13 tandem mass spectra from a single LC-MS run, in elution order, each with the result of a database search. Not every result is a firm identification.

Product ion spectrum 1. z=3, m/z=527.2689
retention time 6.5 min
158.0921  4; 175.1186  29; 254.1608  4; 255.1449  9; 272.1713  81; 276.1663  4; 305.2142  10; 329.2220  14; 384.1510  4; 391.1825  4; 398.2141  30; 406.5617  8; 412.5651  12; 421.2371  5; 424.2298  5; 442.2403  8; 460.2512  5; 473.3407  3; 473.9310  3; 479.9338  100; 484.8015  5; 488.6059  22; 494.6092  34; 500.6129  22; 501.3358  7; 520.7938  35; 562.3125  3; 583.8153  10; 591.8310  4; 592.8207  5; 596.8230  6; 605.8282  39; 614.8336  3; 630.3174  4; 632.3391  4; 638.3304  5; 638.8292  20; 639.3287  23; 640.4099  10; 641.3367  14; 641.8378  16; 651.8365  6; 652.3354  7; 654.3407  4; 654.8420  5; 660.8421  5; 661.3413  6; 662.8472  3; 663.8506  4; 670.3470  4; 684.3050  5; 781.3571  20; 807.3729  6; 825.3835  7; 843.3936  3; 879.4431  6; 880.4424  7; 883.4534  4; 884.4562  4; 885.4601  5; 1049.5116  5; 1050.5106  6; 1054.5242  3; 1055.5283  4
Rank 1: [+304.2071]-PVRPGGGDTS[+79.9663]PR (confidence 0.75)
Peak annotations: 175.12 is y1 | 272.17 is y2 | 501.34 is b2 | 329.22 is b3^2 | 520.79 is b8^2 | 158.09 is y1-NH3 | 254.16 is y2-H2O | 255.14 is y2-NH3 | 442.24 is y4-H3PO4 | 825.38 is y9-H3PO4 | 640.41 is b3-NH3 | 562.31 is b9-H2O^2 | 605.83 is b10-H3PO4^2 | 473.34 is a2 | 494.61 is precursor-H3PO4^3 | 384.15 is int. PGGGD | 305.21 is intact tag

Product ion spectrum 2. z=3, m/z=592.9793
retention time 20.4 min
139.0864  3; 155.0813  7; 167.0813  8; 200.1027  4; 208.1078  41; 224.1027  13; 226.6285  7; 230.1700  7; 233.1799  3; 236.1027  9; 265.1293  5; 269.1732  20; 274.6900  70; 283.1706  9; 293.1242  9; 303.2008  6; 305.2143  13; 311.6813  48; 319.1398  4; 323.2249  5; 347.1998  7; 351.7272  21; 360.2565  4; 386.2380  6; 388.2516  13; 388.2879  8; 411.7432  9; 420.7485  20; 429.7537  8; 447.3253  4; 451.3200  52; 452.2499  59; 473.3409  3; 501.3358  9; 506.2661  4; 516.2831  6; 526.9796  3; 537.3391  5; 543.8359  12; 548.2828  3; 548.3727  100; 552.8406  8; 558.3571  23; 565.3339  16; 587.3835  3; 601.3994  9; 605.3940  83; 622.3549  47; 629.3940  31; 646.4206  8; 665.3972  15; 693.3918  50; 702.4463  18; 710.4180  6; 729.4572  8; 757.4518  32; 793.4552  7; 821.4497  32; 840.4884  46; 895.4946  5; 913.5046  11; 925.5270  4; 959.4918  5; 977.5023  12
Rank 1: [+304.2071]-M[+15.9949]IGAQSS[+79.9663]PGPK[+304.2071] (confidence 0.85); else [+304.2071]-M[+15.9949]IGAQS[+79.9663]SPGPK[+304.2071] (confidence 0.10)
Too few site-determining ions to place the modification firmly.
Peak annotations under the best match: 451.32 is y1 | 548.37 is y2 | 274.69 is y2^2 | 605.39 is y3 | 303.20 is y3^2 | 702.45 is y4 | 351.73 is y4^2 | 452.25 is b1 | 565.33 is b2 | 622.35 is b3 | 693.39 is b4 | 821.45 is b5 | 587.38 is y3-H2O | 386.24 is y5-H3PO4^2 | 429.75 is y6-H3PO4^2 | 501.34 is b2-CH4SO | 558.36 is b3-CH4SO | 629.39 is b4-CH4SO | 757.45 is b5-CH4SO | 977.50 is b7-H3PO4 | 537.34 is a2 | 665.40 is a4 | 793.46 is a5 | 155.08 is int. PG | 200.10 is int. AQ | 305.21 is intact tag

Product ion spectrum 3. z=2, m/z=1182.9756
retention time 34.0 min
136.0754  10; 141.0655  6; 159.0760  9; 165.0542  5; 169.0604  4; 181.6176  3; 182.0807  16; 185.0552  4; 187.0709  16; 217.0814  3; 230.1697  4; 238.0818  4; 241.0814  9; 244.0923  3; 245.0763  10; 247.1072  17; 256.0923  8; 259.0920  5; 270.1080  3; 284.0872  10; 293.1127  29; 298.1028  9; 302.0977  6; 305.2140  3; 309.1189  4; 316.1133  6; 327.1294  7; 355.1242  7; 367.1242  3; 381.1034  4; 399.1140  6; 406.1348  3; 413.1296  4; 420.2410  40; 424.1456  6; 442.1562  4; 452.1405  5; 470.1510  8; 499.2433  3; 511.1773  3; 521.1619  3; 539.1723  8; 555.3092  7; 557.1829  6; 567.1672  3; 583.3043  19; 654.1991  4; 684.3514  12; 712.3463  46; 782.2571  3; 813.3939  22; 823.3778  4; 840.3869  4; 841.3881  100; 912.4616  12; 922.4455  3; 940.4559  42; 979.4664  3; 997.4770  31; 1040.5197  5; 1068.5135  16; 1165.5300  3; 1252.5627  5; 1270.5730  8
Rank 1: [+304.2071]-DYEEVGADSADGEDEGEE[-18.0106]Y (confidence 0.20); else [+304.2071]-DYEEVGADS[-18.0106]ADGEDEGEEY (confidence 0.15); else [+304.2071]-DYEEVGADSADGE[-18.0106]DEGEEY (confidence 0.10); else [+304.2071]-DYEEVGADSADGEDE[-18.0106]GEEY (confidence 0.10)
Too few site-determining ions to place the modification firmly.
Peak annotations under the best match: 182.08 is y1 | 293.11 is y2 | 420.24 is b1 | 583.30 is b2 | 712.35 is b3 | 841.39 is b4 | 940.46 is b5 | 997.48 is b6 | 1068.51 is b7 | 1270.57 is b9 | 823.38 is b4-H2O | 922.45 is b5-H2O | 979.47 is b6-H2O | 1165.53 is b8-H2O | 1252.56 is b9-H2O | 555.31 is a2 | 684.35 is a3 | 813.39 is a4 | 912.46 is a5 | 1040.52 is a7 | 141.07 is int. SA-H2O | 159.08 is int. SA | 187.07 is int. AD | 217.08 is int. ED-CO | 241.08 is int. EE[-18.0106] | 244.09 is int. GAD | 245.08 is int. ED | 259.09 is int. EE | 284.09 is int. DGE-H2O | 298.10 is int. GEE[-18.0106] | 302.10 is int. DGE | 316.11 is int. EGE | 136.08 is imm(Y) | 305.21 is intact tag

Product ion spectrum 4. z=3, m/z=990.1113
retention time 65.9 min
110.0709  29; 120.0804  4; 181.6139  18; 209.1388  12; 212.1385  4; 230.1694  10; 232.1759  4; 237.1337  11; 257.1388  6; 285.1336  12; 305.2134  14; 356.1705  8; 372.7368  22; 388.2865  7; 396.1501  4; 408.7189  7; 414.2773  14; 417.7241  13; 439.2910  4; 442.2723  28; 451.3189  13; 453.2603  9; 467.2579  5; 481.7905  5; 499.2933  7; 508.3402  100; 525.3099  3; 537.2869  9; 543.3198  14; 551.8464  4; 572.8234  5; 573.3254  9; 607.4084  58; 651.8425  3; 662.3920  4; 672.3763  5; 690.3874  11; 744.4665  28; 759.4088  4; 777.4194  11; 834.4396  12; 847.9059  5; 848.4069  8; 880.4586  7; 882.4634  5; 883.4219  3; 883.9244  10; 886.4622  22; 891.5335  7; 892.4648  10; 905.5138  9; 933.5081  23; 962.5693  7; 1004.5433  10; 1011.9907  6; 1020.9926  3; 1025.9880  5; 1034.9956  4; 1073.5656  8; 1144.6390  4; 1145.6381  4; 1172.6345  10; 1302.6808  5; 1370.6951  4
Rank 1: [+304.2071]-HTFSGVAS[+79.9663]VES[+79.9663]S[+79.9663]SGEAFHVGK[+304.2071] (confidence 0.40); else [+304.2071]-HTFSGVAS[+79.9663]VES[+79.9663]SS[+79.9663]GEAFHVGK[+304.2071] (confidence 0.30); else [+304.2071]-HTFSGVAS[+79.9663]VESS[+79.9663]S[+79.9663]GEAFHVGK[+304.2071] (confidence 0.25)
Too few site-determining ions to place the modification firmly.
Peak annotations under the best match: 451.32 is y1 | 508.34 is y2 | 607.41 is y3 | 744.47 is y4 | 372.74 is y4^2 | 891.53 is y5 | 962.57 is y6 | 481.79 is y6^2 | 442.27 is b1 | 543.32 is b2 | 690.39 is b3 | 777.42 is b4 | 834.44 is b5 | 417.72 is b5^2 | 933.51 is b6 | 467.26 is b6^2 | 1004.54 is b7 | 525.31 is b2-H2O | 672.38 is b3-H2O | 759.41 is b4-H2O | 408.72 is b5-H2O^2 | 1073.57 is b8-H3PO4 | 537.29 is b8-H3PO4^2 | 1172.63 is b9-H3PO4 | 414.28 is a1 | 662.39 is a3 | 905.51 is a6 | 209.14 is int. HV-CO | 237.13 is int. HV | 257.14 is int. FH-CO | 285.13 is int. FH | 356.17 is int. AFH | 110.07 is imm(H) | 120.08 is imm(F) | 305.21 is intact tag

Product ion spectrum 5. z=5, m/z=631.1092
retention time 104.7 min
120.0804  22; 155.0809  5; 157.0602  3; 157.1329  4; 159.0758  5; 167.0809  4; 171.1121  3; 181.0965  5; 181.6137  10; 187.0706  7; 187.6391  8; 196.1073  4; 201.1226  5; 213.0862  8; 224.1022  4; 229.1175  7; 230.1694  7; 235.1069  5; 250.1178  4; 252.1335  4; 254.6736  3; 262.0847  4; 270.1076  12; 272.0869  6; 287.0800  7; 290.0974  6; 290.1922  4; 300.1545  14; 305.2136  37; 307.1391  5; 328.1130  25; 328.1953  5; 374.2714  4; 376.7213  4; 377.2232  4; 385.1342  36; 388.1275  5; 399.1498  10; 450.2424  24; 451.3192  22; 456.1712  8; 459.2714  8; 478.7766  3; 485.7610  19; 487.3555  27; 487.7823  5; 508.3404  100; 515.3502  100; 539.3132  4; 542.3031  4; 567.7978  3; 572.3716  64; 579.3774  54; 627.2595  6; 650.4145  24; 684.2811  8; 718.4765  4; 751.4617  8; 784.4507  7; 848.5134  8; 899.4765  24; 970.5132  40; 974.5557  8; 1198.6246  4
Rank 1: [+304.2071]-PIGPDDAIDALSSDFTC[+57.0215]GS[+79.9663]PTAAGK[+304.2071] (confidence 0.99)
Peak annotations: 451.32 is y1 | 508.34 is y2 | 254.67 is y2^2 | 579.38 is y3 | 290.19 is y3^2 | 650.41 is y4 | 751.46 is y5 | 848.51 is y6 | 515.35 is b2 | 572.37 is b3 | 784.45 is b5 | 899.48 is b6 | 970.51 is b7 | 1198.62 is b9 | 459.27 is y7-H3PO4^2 | 974.56 is y8-H3PO4 | 487.78 is y8-H3PO4^2 | 567.80 is y9-H3PO4^2 | 374.27 is a1 | 487.36 is a2 | 155.08 is int. GP | 159.08 is int. DA-CO | 171.11 is int. IG | 187.07 is int. DA | 201.12 is int. LS | 213.09 is int. PD | 229.12 is int. ID | 262.08 is int. TC[+57.0215] | 270.11 is int. GPD | 272.09 is int. SSD-H2O | 290.10 is int. SSD | 300.15 is int. DAI | 328.11 is int. PDD | 385.13 is int. GPDD | 399.15 is int. PDDA | 627.26 is int. PDDAID | 120.08 is imm(F) | 305.21 is intact tag

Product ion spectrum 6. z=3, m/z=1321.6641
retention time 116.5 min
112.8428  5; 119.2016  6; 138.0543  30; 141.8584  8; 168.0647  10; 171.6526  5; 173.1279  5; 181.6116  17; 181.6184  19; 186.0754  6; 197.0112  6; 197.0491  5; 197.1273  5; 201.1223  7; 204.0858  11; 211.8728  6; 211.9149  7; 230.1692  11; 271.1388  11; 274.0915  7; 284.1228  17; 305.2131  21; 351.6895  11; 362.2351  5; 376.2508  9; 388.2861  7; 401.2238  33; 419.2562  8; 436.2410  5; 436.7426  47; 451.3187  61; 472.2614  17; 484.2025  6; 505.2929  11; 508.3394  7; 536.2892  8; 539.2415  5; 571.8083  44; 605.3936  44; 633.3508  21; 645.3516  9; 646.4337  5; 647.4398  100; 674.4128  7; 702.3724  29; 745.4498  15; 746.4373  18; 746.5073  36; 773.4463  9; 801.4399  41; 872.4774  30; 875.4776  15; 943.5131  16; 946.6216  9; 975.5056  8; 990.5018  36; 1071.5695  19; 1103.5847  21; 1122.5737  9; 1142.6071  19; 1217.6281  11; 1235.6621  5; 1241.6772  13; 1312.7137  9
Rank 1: [+304.2071]-AEQIEDINNT[+79.9663]GTESASEEGDDSLLITVVPVK[+304.2071] at M+1 (confidence 0.25); else [+304.2071]-AEQIEDINNTGTESASEEGDDS[+79.9663]LLITVVPVK[+304.2071] at M+1 (confidence 0.20); else [+304.2071]-AEQIEDINNTGTES[+79.9663]ASEEGDDSLLITVVPVK[+304.2071] at M+1 (confidence 0.15); else [+304.2071]-AEQIEDINNTGTESAS[+79.9663]EEGDDSLLITVVPVK[+304.2071] at M+1 (confidence 0.15)
Too few site-determining ions to place the modification firmly.
Peak annotations under the best match: 451.32 is y1 | 647.44 is y3 | 746.51 is y4 | 946.62 is y6 | 376.25 is b1 | 505.29 is b2 | 633.35 is b3 | 746.44 is b4 | 875.48 is b5 | 990.50 is b6 | 1103.58 is b7 | 1217.63 is b8 | 305.21 is intact tag

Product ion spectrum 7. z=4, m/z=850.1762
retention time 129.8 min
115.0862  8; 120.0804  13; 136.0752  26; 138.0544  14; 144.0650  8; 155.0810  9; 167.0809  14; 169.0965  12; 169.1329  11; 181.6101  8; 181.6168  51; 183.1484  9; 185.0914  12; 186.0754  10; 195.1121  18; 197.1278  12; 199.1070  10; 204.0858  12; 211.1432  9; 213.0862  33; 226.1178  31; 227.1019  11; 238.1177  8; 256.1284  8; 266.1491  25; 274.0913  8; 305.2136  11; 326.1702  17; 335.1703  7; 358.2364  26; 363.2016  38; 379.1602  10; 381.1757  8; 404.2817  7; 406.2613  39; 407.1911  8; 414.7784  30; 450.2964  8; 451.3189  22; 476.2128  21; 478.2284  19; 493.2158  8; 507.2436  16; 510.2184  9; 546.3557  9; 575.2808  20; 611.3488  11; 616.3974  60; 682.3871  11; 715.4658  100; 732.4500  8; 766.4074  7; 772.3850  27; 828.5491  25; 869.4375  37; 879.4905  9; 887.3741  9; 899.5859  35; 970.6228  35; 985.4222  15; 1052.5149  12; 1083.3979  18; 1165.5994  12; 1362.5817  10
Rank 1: [+304.2071]-TPLVLAAPPPDS[+79.9663]PPAEDVYDVPPPAPDLY (confidence 0.65); else [+304.2071]-TPLVLAAPPPDSPPAEDVY[+79.9663]DVPPPAPDLY (confidence 0.25)
Too few site-determining ions to place the modification firmly.
Peak annotations under the best match: 507.24 is y4 | 772.39 is y7 | 869.44 is y8 | 406.26 is b1 | 616.40 is b3 | 715.47 is b4 | 828.55 is b5 | 899.59 is b6 | 970.62 is b7 | 266.15 is int. APP | 326.17 is int. PDL | 363.20 is int. APPP | 381.18 is int. PAPD | 407.19 is int. PPPD | 478.23 is int. PPAPD | 510.22 is int. PPAED | 575.28 is int. PPPAPD | 136.08 is imm(Y) | 305.21 is intact tag

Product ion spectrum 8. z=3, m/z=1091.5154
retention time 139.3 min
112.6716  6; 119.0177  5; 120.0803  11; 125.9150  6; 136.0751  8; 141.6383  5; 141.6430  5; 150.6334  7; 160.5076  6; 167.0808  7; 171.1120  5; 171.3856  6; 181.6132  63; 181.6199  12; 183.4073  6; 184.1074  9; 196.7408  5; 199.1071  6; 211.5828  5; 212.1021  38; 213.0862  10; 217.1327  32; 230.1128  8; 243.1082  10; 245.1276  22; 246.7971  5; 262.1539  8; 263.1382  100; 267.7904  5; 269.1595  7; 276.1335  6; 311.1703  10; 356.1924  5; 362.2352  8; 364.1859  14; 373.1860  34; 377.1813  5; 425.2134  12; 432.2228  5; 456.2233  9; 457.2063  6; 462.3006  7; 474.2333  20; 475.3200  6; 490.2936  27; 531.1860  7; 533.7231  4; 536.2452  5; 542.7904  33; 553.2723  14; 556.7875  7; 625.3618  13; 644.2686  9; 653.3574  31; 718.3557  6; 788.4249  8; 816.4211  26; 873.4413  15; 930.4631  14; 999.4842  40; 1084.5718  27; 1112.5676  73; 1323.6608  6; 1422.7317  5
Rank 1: [+304.2071]-GQYYGGS[+79.9663]LPNVNQIGSGTMDLPFQTPF (confidence 0.90)
Peak annotations: 263.14 is y2 | 364.19 is y3 | 362.24 is b1 | 490.29 is b2 | 653.36 is b3 | 816.42 is b4 | 873.44 is b5 | 930.46 is b6 | 245.13 is y2-H2O | 474.23 is y4-H2O | 718.36 is y6-H2O | 999.48 is b7-H3PO4 | 1112.57 is b8-H3PO4 | 1323.66 is b10-H3PO4 | 1422.73 is b11-H3PO4 | 462.30 is a2 | 625.36 is a3 | 788.42 is a4 | 171.11 is int. IG | 184.11 is int. PN-CO | 199.11 is int. TP | 212.10 is int. PN | 230.11 is int. QT | 243.11 is int. NQ | 276.13 is int. FQ | 311.17 is int. PNV | 356.19 is int. NQI | 373.19 is int. PFQ | 377.18 is int. FQT | 425.21 is int. PNVN | 553.27 is int. PNVNQ | 120.08 is imm(F) | 136.08 is imm(Y)

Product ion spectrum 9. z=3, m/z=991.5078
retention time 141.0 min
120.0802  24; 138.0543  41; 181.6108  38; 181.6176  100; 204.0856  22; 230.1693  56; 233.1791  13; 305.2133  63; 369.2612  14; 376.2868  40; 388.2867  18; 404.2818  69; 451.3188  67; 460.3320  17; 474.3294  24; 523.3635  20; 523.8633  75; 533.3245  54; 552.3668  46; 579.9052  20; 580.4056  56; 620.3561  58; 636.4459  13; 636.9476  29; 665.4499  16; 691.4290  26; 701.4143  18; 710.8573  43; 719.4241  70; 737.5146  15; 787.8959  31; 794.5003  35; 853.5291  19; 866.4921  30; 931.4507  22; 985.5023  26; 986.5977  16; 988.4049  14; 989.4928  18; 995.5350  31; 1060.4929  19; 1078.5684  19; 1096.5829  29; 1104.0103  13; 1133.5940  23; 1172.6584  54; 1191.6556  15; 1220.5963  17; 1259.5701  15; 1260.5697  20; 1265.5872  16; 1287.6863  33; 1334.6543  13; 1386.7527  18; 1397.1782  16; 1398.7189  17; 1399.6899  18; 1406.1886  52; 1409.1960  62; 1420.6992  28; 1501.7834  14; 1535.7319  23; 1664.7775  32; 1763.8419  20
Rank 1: [+304.2071]-VESVFETLVEDSAEEESTLTK[+304.2071] with a sodium ion in place of a proton (+21.982 Da); the site is not settled (confidence 0.90)
Peak annotations: 451.32 is y1 | 552.37 is y2 | 665.45 is y3 | 853.53 is y5 | 1420.70 is y10 | 710.86 is y10^2 | 1535.73 is y11 | 1664.78 is y12 | 1763.84 is y13 | 989.49 is y15^2 | 1220.60 is y19^2 | 404.28 is b1 | 533.32 is b2 | 620.36 is b3 | 719.42 is b4 | 866.49 is b5 | 995.54 is b6 | 1096.58 is b7 | 701.41 is b4-H2O | 1078.57 is b7-H2O | 1191.66 is b8-H2O | 376.29 is a1 | 691.43 is a4 | 985.50 is precursor-H2O^3 | 120.08 is imm(F) | 305.21 is intact tag

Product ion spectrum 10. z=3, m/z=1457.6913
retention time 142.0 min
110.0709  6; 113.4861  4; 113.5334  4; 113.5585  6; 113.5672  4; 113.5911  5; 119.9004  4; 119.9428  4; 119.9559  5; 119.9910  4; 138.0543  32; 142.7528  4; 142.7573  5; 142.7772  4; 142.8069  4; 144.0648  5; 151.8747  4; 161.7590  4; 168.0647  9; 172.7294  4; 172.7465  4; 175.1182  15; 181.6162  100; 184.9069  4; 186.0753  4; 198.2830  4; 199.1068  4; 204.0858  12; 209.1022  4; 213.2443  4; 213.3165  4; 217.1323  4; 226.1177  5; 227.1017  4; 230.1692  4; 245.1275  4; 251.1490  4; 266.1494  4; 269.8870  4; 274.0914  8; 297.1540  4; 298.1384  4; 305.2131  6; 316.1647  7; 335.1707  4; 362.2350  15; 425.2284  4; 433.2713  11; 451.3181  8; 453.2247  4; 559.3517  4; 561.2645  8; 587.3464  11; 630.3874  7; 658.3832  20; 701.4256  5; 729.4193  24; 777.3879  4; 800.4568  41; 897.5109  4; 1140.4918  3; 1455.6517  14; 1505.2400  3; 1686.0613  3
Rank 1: [+304.2071]-GPQAAAPPAS[+79.9663]PEPFAHIQAVFAGSDDPFATALSMSEMDR at M+2 (confidence 0.40); else [+304.2071]-GPQAAAPPASPEPFAHIQAVFAGS[+79.9663]DDPFATALSMSEMDR at M+2 (confidence 0.15)
Too few site-determining ions to place the modification firmly.
Peak annotations under the best match: 175.12 is y1 | 1140.49 is y10 | 1455.65 is y13 | 362.24 is b1 | 587.35 is b3 | 658.38 is b4 | 729.42 is b5 | 800.46 is b6 | 897.51 is b7 | 559.35 is a3 | 630.39 is a4 | 701.43 is a5 | 266.15 is int. APP | 297.15 is int. PQA | 316.16 is int. PFA | 453.22 is int. PFAH | 110.07 is imm(H) | 305.21 is intact tag

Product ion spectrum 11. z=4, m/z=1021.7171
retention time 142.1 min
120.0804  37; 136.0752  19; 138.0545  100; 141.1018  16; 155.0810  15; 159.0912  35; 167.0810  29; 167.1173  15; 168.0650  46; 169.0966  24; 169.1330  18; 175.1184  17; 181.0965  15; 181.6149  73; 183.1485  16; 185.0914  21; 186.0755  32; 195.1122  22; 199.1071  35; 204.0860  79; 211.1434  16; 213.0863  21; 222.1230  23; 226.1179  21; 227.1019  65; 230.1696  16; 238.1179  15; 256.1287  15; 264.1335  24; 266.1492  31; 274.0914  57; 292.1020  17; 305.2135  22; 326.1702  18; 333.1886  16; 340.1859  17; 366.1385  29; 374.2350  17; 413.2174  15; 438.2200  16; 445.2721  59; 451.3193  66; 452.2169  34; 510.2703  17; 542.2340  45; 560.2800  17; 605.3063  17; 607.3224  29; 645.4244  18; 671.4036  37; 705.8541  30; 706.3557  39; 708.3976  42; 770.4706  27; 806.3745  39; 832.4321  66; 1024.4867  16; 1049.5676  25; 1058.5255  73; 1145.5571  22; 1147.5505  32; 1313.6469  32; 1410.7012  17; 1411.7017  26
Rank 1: [+304.2071]-S[+79.9663]APPS[+79.9663]PPFPPPPAFPELAAC[+57.0215]T[+79.9663]PPASPEPMSALASR (confidence 0.90)
Peak annotations: 175.12 is y1 | 333.19 is y3 | 832.43 is y8 | 1058.53 is y10 | 1145.56 is y11 | 1313.65 is y13 | 1410.70 is y14 | 705.85 is y14^2 | 445.27 is b2-H3PO4 | 806.37 is b5-H3PO4 | 1147.55 is b8-H3PO4 | 238.12 is int. PAS-H2O | 256.13 is int. PAS | 266.15 is int. APP | 340.19 is int. PEL | 413.22 is int. PPAF | 510.27 is int. PPPAF | 607.32 is int. PPPPAF | 120.08 is imm(F) | 305.21 is intact tag | 706.36 is y14^2 iso1 | 1411.70 is y14 iso1

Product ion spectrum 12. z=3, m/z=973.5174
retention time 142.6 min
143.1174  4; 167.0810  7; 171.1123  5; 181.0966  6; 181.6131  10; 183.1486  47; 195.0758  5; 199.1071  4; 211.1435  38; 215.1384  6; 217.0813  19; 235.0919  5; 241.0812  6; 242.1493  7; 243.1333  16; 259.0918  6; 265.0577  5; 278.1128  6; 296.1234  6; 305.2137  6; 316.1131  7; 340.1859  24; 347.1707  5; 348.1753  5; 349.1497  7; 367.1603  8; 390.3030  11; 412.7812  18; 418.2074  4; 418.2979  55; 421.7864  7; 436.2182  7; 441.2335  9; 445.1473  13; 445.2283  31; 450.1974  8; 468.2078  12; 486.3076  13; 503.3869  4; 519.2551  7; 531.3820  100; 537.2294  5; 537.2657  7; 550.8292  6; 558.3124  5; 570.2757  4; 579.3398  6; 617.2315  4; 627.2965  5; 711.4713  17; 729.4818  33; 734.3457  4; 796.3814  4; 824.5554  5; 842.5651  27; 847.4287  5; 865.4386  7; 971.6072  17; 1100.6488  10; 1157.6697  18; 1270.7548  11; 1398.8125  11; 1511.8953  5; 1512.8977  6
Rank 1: [+304.2071]-IIPTLEEGLQLPS[+79.9663]PTATSQLPLES (confidence 0.70); else [+304.2071]-IIPTLEEGLQLPSPTATS[+79.9663]QLPLES (confidence 0.10); else [+304.2071]-IIPTLEEGLQLPSPTAT[+79.9663]SQLPLES (confidence 0.10); else [+304.2071]-IIPTLEEGLQLPSPT[+79.9663]ATSQLPLES (confidence 0.05)
Too few site-determining ions to place the modification firmly.
Peak annotations under the best match: 235.09 is y2 | 348.18 is y3 | 445.23 is y4 | 558.31 is y5 | 418.30 is b1 | 531.38 is b2 | 729.48 is b4 | 842.57 is b5 | 971.61 is b6 | 1100.65 is b7 | 1157.67 is b8 | 1270.75 is b9 | 1398.81 is b10 | 1511.90 is b11 | 217.08 is y2-H2O | 711.47 is b4-H2O | 824.56 is b5-H2O | 390.30 is a1 | 503.39 is a2 | 143.12 is int. GL-CO | 171.11 is int. GL | 181.10 is int. PT-H2O | 183.15 is int. IP-CO | 199.11 is int. PT | 211.14 is int. IP | 215.14 is int. TL | 241.08 is int. EE-H2O | 242.15 is int. LQ | 243.13 is int. LE | 259.09 is int. EE | 265.06 is int. PS[+79.9663] | 316.11 is int. EEG | 340.19 is int. PLE | 441.23 is int. PTLE | 570.28 is int. PTLEE | 627.30 is int. PTLEEG | 305.21 is intact tag | 1512.90 is b11 iso1

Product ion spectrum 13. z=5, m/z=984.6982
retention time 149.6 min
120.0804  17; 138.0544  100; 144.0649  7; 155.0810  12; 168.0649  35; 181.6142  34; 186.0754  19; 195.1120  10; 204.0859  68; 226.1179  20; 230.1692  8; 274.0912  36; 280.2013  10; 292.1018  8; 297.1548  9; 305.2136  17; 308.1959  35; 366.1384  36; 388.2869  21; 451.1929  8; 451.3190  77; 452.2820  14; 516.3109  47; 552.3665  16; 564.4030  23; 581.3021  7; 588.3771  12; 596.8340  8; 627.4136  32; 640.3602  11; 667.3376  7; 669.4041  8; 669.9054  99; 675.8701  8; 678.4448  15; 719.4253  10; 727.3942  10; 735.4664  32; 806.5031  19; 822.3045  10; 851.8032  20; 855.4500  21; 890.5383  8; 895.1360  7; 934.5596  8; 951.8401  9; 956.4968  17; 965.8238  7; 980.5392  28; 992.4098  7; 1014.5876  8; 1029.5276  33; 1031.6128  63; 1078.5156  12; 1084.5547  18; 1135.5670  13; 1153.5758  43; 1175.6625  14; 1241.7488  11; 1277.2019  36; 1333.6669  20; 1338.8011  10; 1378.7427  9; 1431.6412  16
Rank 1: [+304.2071]-FTSSQTQS[+79.9663]PT[+79.9663]PPK[+304.2071]PPS[+79.9663]PSFELGLSSFPPLPGAAGNLK[+304.2071] (confidence 0.60); else [+304.2071]-FTSSQTQS[+79.9663]PT[+79.9663]PPK[+304.2071]PPSPS[+79.9663]FELGLSSFPPLPGAAGNLK[+304.2071] (confidence 0.15); else [+304.2071]-FTSSQTQS[+79.9663]PT[+79.9663]PPK[+304.2071]PPSPSFELGLS[+79.9663]SFPPLPGAAGNLK[+304.2071] (confidence 0.15); else [+304.2071]-FTSSQTQS[+79.9663]PT[+79.9663]PPK[+304.2071]PPSPSFELGLSS[+79.9663]FPPLPGAAGNLK[+304.2071] (confidence 0.10)
Too few site-determining ions to place the modification firmly.
Peak annotations under the best match: 451.32 is y1 | 564.40 is y2 | 678.44 is y3 | 735.47 is y4 | 806.50 is y5 | 934.56 is y7 | 1031.61 is y8 | 516.31 is y8^2 | 1241.75 is y10 | 1338.80 is y11 | 669.91 is y11^2 | 452.28 is b1 | 640.36 is b3 | 727.39 is b4 | 855.45 is b5 | 956.50 is b6 | 1084.55 is b7 | 1078.52 is b13^2 | 1014.59 is y8-NH3 | 1153.58 is b8-H3PO4 | 1431.64 is b10-H3PO4 | 1029.53 is b13-H3PO4^2 | 155.08 is int. PG | 195.11 is int. PP | 226.12 is int. PGA | 297.15 is int. PGAA | 308.20 is int. PPL | 627.41 is int. PPK[+304.2071] | 120.08 is imm(F) | 305.21 is intact tag

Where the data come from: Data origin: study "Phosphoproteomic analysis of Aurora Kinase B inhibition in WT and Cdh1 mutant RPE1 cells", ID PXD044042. Taxon: Homo sapiens. Sample conditions: strain: RPE1; material: cells; tmt mix: wild type and Cdh1 mutant, barasertib and untreated. The proteins had been digested by trypsin. For these measurements the instrument was Orbitrap Eclipse and fragmentation was done by HCD.